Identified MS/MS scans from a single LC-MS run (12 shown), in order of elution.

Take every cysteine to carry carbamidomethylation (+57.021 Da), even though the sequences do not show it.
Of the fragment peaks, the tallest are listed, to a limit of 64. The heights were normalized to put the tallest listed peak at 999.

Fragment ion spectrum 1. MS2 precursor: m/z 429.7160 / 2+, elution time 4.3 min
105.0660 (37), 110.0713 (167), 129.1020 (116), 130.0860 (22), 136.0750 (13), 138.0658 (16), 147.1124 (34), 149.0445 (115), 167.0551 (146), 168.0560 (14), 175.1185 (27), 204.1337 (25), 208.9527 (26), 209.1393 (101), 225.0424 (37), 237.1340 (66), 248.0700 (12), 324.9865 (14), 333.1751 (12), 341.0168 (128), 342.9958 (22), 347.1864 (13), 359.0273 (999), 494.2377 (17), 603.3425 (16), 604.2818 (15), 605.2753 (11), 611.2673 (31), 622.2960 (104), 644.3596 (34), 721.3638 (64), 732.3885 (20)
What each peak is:
175.1185: y1
494.2377: y4
622.2960: y5
721.3638: y6
237.1340: b2
604.2818: y5-18
605.2753: y5-17
209.1393: a2
110.0713: H immonium
Assignment: HVQTSMR (confidence 99%)

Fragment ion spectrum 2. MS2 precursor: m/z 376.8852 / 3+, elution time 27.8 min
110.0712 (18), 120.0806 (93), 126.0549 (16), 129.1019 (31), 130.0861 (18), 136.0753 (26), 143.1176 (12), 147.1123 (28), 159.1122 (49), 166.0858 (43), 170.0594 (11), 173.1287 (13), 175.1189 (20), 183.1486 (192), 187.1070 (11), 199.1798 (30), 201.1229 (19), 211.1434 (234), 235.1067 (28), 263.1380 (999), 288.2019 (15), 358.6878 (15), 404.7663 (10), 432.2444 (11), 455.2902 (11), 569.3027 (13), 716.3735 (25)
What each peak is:
147.1123: y1
432.2444: y4
569.3027: y5
716.3735: y6
358.6878: y6^2
129.1019: y1-18
130.0861: y1-17
199.1798: a2
110.0712: H immonium
120.0806: F immonium
Assignment: LLSVFHEGVK (confidence 90%)

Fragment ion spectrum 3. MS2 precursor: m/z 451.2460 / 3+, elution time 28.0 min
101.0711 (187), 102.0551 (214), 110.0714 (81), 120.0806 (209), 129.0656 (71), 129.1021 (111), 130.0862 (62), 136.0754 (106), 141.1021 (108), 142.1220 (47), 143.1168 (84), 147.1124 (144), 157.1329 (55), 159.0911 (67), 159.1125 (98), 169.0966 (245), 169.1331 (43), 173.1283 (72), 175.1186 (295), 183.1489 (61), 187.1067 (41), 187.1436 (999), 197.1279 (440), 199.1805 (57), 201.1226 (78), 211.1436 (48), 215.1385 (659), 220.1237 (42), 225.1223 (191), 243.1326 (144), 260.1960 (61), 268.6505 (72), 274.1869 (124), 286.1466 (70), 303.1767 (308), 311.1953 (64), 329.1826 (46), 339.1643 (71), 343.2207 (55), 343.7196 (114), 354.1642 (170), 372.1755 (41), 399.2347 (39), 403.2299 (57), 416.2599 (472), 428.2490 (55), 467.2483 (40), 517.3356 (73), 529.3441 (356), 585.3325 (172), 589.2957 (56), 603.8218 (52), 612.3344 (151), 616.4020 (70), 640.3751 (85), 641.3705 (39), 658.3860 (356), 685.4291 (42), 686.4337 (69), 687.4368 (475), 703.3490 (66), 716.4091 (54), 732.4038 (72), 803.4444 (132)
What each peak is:
175.1186: y1
274.1869: y2
403.2299: y3
703.3490: y5
612.3344: y10^2
129.0656: b2
220.1237: b5^2
268.6505: b6^2
603.8218: y10-17^2
101.0711: a2
102.0551: E immonium
159.0911: W immonium
Assignment: GAGRPPLNWEVR (confidence 90%)

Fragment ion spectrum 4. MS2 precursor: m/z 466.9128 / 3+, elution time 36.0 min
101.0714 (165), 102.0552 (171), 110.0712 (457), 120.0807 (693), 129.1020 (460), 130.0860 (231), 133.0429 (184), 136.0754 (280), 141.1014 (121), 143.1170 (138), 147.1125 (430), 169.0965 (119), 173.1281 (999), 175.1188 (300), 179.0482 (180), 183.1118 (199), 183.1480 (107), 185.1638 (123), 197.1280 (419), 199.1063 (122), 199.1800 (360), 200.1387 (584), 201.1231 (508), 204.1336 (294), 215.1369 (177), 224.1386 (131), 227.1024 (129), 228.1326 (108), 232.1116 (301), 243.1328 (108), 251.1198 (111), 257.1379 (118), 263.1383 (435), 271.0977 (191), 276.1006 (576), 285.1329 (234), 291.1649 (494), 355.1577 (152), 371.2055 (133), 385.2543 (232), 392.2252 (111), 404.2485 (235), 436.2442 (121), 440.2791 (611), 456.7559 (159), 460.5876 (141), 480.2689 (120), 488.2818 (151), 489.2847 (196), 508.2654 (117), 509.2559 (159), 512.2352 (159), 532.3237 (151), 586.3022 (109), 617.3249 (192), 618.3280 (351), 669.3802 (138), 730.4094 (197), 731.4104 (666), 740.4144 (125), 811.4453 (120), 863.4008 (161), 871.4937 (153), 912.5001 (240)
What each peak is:
175.1188: y1
385.2543: y3
532.3237: y4
669.3802: y5
740.4144: y6
811.4453: y7
912.5001: y8
456.7559: y8^2
586.3022: y10^2
228.1326: b2
200.1387: a2
110.0712: H immonium
120.0807: F immonium
133.0429: C(cam) immonium
Assignment: NLCVTAAHFPIR (confidence 90%)

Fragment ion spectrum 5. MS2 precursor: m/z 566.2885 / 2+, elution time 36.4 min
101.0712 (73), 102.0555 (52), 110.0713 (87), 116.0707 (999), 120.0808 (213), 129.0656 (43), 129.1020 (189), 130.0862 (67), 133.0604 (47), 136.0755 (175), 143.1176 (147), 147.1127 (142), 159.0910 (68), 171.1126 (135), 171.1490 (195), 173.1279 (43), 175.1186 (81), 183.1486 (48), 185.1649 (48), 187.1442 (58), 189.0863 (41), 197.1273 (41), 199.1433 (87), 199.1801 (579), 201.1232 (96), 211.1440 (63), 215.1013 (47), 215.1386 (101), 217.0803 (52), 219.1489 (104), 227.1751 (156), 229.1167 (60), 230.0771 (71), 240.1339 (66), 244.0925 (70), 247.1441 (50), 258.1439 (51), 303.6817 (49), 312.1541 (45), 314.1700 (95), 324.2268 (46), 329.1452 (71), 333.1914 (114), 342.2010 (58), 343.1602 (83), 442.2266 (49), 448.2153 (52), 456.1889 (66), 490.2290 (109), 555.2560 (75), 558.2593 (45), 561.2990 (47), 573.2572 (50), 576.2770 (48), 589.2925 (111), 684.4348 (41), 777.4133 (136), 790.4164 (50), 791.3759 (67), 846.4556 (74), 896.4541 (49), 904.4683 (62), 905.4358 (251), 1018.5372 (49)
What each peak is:
116.0707: y1
215.1386: y2
247.1441: b2
490.2290: b4
589.2925: b5
197.1273: y2-18
312.1541: y3-17
219.1489: a2
561.2990: a5
314.1700: internal-DVV
329.1452: internal-VDN
343.1602: internal-VQD
442.2266: internal-VQDV
101.0712: Q immonium
120.0808: F immonium
Assignment: FVQDVVDNVP (confidence 99%)

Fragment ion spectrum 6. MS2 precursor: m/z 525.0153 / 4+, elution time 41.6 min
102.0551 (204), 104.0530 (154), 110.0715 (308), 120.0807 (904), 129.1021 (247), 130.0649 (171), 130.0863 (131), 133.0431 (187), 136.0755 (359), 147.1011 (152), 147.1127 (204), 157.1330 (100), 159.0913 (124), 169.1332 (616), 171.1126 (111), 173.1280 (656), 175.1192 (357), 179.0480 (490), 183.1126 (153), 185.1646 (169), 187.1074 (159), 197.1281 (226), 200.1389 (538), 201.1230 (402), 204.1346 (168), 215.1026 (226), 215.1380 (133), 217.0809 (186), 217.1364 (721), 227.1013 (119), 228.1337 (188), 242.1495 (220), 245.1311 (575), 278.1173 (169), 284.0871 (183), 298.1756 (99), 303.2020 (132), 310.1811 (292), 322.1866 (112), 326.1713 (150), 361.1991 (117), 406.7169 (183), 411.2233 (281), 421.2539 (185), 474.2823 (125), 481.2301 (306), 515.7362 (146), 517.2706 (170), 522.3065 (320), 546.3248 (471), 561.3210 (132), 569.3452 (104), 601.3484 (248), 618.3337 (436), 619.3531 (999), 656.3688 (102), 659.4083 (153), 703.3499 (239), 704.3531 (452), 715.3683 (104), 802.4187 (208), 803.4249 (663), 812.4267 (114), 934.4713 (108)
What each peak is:
175.1192: y1
322.1866: y2
421.2539: y3
522.3065: y4
619.3531: y5
310.1811: y5^2
228.1337: b2
601.3484: y5-18
200.1389: a2
298.1756: internal-VPT
102.0551: E immonium
104.0530: M immonium
110.0715: H immonium
120.0807: F immonium
133.0431: C(cam) immonium
Assignment: NIELHGVTHMSCVPTVFR (confidence 90%)

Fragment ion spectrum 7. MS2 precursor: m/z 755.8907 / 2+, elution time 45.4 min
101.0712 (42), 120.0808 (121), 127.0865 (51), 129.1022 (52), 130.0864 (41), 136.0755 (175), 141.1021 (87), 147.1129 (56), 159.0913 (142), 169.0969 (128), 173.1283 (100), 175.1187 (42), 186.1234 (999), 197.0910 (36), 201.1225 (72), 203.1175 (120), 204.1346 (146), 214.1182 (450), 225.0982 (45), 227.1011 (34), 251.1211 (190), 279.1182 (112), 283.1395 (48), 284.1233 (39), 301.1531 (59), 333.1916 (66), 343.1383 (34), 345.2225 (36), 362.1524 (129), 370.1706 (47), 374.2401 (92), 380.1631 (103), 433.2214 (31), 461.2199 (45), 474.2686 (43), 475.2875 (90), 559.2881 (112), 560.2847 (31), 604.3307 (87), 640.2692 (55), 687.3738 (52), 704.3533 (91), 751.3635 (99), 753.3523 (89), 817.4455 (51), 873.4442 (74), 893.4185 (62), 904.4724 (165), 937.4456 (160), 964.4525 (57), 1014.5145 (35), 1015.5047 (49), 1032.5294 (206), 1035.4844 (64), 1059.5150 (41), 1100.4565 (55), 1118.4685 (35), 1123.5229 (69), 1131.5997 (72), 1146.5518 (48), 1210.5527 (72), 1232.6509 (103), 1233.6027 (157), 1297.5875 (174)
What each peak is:
175.1187: y1
345.2225: y3
474.2686: y4
704.3533: y6
817.4455: y7
904.4724: y8
1032.5294: y9
1131.5997: y10
1232.6509: y11
279.1182: b2
380.1631: b3
1014.5145: y9-18
1015.5047: y9-17
362.1524: b3-18
461.2199: b4-18
251.1211: a2
101.0712: Q immonium
120.0808: F immonium
Assignment: FMTVQSLTEEGLR (confidence 90%)
Further peaks fit a co-eluting peptide: NVSSWWM(+15.99)ETGLGK, charge 2, m/z 755.85; its peaks: y1 147.1129, y2 204.1346, b2 214.1182, b3 301.1531, y4 374.2401, y5 475.2875, y6 604.3307, y7 751.3635, y8 937.4456, y9 1123.5229, y10 1210.5527, y11 1297.5875

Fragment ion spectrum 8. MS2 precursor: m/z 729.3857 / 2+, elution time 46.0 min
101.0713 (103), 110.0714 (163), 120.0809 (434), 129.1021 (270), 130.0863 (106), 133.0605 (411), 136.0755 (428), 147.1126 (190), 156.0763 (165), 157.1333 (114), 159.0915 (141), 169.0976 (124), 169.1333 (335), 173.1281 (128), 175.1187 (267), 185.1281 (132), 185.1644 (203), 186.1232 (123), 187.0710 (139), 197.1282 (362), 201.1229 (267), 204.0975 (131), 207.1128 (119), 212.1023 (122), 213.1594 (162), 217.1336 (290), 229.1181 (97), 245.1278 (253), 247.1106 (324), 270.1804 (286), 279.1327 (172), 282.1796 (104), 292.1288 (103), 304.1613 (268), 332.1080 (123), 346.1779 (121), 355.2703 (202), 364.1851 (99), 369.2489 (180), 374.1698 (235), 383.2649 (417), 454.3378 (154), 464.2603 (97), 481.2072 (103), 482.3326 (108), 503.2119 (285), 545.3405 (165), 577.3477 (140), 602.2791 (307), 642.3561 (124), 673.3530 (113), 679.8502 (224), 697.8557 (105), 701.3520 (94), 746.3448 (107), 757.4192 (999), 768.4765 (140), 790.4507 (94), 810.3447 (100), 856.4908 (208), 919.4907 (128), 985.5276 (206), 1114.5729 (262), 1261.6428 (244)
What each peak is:
175.1187: y1
545.3405: y5
757.4192: y7
856.4908: y8
985.5276: y9
1114.5729: y10
1261.6428: y11
679.8502: y12^2
197.1282: b2
602.2791: b5
701.3520: b6
642.3561: y6-18
169.1333: a2
673.3530: a6
374.1698: internal-PFE
503.2119: internal-PFEE
120.0809: F immonium
Assignment: VPFEEVPDLVASR (confidence 99%)

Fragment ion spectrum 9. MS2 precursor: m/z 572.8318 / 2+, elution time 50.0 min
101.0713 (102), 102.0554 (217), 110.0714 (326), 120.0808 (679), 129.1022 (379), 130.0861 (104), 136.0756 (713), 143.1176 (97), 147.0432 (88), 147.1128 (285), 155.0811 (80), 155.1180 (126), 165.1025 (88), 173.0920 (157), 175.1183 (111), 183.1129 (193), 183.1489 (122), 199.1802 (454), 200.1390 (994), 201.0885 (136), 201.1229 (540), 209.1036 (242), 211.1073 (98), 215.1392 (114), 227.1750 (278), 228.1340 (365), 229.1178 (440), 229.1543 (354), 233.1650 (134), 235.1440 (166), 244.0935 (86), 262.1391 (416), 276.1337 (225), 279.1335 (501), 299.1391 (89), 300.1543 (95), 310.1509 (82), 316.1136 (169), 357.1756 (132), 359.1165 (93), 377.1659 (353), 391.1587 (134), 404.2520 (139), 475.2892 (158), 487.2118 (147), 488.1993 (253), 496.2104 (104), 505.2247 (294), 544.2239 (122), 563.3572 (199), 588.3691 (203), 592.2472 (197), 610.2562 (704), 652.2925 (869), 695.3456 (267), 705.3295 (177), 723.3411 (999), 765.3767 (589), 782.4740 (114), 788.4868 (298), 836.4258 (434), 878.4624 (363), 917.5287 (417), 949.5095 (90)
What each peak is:
147.1128: y1
404.2520: y4
475.2892: y5
588.3691: y6
788.4868: y8
917.5287: y9
228.1340: b2
357.1756: b3
129.1022: y1-18
130.0861: y1-17
211.1073: b2-17
200.1390: a2
102.0554: E immonium
Assignment: NLESILASGLK (confidence 99%)
Further peaks fit a co-eluting peptide: AHTDAGGIILLFQDDK, charge 3, m/z 571.97; its peaks: b2 209.1036, y2 262.1391, b3 310.1509, y3 377.1659, y4 505.2247, b7 610.2562, y5 652.2925, b8 723.3411, y6 765.3767, b9 836.4258, y7 878.4624, b10 949.5095

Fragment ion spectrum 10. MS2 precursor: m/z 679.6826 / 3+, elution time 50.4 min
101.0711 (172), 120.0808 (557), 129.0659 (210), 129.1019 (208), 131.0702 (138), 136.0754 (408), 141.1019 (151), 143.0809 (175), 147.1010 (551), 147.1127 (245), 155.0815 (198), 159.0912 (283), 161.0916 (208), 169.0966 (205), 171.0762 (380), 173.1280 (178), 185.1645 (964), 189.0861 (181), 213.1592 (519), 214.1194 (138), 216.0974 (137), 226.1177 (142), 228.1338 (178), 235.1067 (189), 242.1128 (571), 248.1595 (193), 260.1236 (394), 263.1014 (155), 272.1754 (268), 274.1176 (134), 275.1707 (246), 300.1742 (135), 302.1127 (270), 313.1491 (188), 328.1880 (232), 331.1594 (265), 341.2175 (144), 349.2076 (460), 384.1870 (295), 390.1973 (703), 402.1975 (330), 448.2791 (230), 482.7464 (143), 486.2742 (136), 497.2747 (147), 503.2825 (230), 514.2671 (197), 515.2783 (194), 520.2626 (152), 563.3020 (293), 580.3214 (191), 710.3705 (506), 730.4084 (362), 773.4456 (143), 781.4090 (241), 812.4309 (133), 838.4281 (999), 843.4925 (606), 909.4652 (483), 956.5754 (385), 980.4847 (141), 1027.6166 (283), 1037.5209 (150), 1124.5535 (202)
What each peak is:
147.1127: y1
248.1595: y2
349.2076: y3
448.2791: y4
563.3020: y5
710.3705: y6
781.4090: y7
838.4281: y8
909.4652: y9
1037.5209: y11
1124.5535: y12
213.1592: b2
328.1880: b3
514.2671: b4
812.4309: b7
129.1019: y1-18
185.1645: a2
216.0974: internal-SGA
242.1128: internal-ATS-18
260.1236: internal-ATS
120.0808: F immonium
159.0912: W immonium
Assignment: IVDWINATSGAAGAFDVTTK (confidence 99%)

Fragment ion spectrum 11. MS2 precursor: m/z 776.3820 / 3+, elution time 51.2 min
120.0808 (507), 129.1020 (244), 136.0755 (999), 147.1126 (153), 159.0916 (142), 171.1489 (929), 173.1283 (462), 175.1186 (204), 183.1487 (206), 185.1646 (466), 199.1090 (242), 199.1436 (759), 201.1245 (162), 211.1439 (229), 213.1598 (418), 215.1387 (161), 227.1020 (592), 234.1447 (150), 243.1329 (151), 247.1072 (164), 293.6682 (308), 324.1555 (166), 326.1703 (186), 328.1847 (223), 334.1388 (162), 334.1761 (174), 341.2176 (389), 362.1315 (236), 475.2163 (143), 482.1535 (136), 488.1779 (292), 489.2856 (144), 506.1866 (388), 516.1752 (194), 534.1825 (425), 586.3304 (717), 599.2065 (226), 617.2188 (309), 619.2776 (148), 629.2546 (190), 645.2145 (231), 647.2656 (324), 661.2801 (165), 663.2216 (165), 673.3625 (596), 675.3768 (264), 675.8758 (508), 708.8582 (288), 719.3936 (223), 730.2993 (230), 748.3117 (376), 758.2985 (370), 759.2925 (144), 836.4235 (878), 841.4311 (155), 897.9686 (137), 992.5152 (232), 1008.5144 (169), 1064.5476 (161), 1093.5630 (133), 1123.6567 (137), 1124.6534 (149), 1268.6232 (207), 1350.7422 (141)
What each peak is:
175.1186: y1
586.3304: y5
293.6682: y5^2
673.3625: y6
836.4235: y7
992.5152: y9
1093.5630: y10
708.8582: y13^2
213.1598: b2
185.1646: a2
324.1555: internal-PPE
120.0808: F immonium
136.0755: Y immonium
Assignment: VLMDTFFGPPETGVYSPSVQR (confidence 90%)

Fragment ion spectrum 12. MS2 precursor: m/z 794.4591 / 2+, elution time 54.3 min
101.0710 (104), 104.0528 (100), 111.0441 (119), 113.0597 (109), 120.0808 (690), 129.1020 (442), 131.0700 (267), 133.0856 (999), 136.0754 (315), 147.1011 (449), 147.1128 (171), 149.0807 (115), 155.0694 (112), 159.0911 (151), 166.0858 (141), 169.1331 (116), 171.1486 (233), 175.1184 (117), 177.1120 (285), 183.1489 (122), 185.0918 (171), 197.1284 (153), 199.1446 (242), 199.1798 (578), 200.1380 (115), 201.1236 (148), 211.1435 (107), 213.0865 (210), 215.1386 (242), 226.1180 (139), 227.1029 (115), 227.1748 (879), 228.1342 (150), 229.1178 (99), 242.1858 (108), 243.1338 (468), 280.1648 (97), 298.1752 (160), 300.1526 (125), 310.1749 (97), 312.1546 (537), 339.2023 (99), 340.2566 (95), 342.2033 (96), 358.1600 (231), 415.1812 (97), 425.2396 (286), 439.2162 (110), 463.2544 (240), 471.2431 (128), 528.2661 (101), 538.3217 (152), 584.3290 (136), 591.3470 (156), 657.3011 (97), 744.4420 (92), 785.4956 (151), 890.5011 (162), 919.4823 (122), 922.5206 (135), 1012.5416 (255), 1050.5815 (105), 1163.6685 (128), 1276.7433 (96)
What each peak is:
147.1128: y1
310.1749: y2
439.2162: y3
922.5206: y8
1050.5815: y9
1163.6685: y10
1276.7433: y11
213.0865: b2
312.1546: b3
425.2396: b4
538.3217: b5
129.1020: y1-18
185.0918: a2
101.0710: Q immonium
136.0754: Y immonium
Assignment: DPVLLQSLGLLEYK (confidence 90%)

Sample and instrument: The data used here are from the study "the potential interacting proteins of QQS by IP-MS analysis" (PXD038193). Derived from Arabidopsis thaliana. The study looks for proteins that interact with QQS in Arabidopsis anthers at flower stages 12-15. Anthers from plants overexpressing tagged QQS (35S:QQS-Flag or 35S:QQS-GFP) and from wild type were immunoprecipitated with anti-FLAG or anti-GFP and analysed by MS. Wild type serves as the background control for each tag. Experimental condition: material: anthers; time: flower stage 12-15; genotype: QQS overexpression (35S:QQS-Flag); extract: anti-FLAG immunoprecipitation. Peptides were generated by digestion with trypsin. Run on LTQ, fragmented with HCD.